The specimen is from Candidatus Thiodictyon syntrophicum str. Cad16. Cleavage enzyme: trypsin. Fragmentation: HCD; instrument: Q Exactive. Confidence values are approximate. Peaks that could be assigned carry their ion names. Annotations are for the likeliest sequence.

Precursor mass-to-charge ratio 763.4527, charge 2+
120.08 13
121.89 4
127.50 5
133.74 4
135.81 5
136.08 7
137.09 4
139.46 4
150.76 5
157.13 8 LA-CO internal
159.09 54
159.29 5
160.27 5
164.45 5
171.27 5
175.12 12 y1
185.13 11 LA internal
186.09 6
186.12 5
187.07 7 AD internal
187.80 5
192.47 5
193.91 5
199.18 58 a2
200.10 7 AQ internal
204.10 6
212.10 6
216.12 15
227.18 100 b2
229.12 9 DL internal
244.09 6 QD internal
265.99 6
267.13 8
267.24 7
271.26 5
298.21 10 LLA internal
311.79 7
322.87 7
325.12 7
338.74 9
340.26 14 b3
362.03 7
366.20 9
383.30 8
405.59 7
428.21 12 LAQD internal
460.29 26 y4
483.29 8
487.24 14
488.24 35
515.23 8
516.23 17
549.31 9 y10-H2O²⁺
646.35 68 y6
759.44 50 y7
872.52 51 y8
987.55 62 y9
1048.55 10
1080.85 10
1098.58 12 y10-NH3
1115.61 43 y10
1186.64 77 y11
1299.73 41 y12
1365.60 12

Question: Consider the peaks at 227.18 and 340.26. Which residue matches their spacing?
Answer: The step is 113.08; leucine or isoleucine (L/I) has residue mass 113.08 and matches it.

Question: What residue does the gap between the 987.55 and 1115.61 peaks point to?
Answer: Gap: 128.06 | Match: glutamine (Q) | Residue mass: 128.06

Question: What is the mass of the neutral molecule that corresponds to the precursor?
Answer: 1524.891 Da, calculated as (m/z − 1.00728) × 2.

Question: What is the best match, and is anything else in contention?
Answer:
1. ILLAQDLLADTLAR (prob. 99%)